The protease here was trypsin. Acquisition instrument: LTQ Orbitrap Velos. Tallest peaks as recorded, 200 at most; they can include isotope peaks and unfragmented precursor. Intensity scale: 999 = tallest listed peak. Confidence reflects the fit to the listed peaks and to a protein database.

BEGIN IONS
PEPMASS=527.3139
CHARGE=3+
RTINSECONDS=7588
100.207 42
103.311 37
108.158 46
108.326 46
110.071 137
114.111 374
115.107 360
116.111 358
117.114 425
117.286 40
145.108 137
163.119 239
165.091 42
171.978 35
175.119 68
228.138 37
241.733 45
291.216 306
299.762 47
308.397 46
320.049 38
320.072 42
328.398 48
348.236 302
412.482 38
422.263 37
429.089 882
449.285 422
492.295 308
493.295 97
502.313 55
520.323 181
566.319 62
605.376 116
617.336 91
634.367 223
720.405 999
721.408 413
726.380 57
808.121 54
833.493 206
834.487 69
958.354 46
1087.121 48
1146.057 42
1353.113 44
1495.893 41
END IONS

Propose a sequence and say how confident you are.
[iTRAQ4plex]-SFLLDLLNATGK[iTRAQ4plex]
Probability: 0.99
Also possible: none found

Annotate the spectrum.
{"291.216": "y1", "348.236": "y2", "449.285": "y3", "520.323": "y4", "634.367": "y5", "492.295": "b3", "605.376": "b4", "720.405": "b5", "833.493": "b6", "502.313": "y4-18", "617.336": "y5-17", "422.263": "y7-17^2", "228.138": "internal LN", "145.108": "whole tag", "114.111": "reporter", "115.107": "reporter", "116.111": "reporter", "117.114": "reporter", "493.295": "b3+i", "721.408": "b5+i", "834.487": "b6+i"}

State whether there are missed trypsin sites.
There are none.